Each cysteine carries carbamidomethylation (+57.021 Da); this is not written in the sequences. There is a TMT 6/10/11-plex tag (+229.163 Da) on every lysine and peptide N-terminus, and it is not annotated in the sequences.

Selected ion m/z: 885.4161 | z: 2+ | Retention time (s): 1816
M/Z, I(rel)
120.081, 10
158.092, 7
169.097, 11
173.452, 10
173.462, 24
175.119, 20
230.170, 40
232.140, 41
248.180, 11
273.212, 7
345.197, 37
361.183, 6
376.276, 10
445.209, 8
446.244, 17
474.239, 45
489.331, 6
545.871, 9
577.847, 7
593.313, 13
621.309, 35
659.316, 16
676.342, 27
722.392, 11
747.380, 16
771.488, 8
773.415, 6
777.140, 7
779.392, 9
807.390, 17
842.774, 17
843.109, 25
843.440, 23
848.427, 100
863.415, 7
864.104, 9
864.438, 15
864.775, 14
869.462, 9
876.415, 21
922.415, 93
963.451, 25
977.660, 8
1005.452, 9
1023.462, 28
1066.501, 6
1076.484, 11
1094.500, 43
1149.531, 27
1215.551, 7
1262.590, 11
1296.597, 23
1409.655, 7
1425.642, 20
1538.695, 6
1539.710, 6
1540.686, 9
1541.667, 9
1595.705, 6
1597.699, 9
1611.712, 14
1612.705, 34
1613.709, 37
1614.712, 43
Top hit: DEFWDTAPAFEGR
Assignment confidence: 90%
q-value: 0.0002
Neutral mass: 1768.818 Da
Fragment matches:
m/z 120.081: imm. F
m/z 158.092: y1-NH3
m/z 169.097: internal AP
m/z 175.119: y1
m/z 230.170: intact tag
m/z 232.140: y2
m/z 345.197: b1
m/z 361.183: y3
m/z 445.209: internal PAFE
m/z 446.244: a2
m/z 474.239: b2
m/z 593.313: a3
m/z 621.309: b3
m/z 659.316: y6-NH3
m/z 676.342: y6
m/z 747.380: y7
m/z 779.392: a4
m/z 807.390: b4
m/z 848.427: y8
m/z 876.415: p-H2O^2+
m/z 922.415: b5
m/z 963.451: y9
m/z 1005.452: b6-H2O
m/z 1023.462: b6
m/z 1066.501: a7
m/z 1076.484: b7-H2O
m/z 1094.500: b7
m/z 1149.531: y10
m/z 1262.590: b9
m/z 1296.597: y11
m/z 1409.655: b10
m/z 1425.642: y12
m/z 1538.695: b11
m/z 1539.710: b11 isotope

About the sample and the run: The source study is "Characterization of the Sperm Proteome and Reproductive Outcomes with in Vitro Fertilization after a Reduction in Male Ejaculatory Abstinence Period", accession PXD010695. Material from Homo sapiens was analysed. The digestion used trypsin. Instrument and fragmentation method: Orbitrap Fusion, HCD.